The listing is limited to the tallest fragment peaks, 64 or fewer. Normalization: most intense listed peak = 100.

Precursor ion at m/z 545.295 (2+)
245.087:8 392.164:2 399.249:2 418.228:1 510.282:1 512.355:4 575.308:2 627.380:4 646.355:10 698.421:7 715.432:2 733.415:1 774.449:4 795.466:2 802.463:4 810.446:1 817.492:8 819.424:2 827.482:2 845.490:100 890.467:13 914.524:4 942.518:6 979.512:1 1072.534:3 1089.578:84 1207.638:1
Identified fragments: 819.424 y7; 890.467 y8; 512.355 b5; 627.380 b6; 698.421 b7; 845.490 b8; 827.482 b8-H2O; 817.492 a8
Best hit: AKAKLDAFPE, confident
Modifications: none; Elemental formula: C50H80N12O15; Theoretical neutral mass: 1088.5866 Da; Taxon: Caenorhabditis elegans; Precursor neutral mass: 1088.575 Da

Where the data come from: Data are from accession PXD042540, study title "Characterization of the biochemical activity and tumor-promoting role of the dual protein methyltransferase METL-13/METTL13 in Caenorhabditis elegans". The sample material stems from Caenorhabditis elegans. Mixed-stage worm extracts; EEF-1A enriched on strong cation exchange spin columns, gel band (~50 kDa) excised, in-gel chymotrypsin or Glu-C digestion, C18 desalting; nanoLC-MS/MS on Q Exactive or timsTOF Pro. Enzyme used for proteolysis: Glu-C.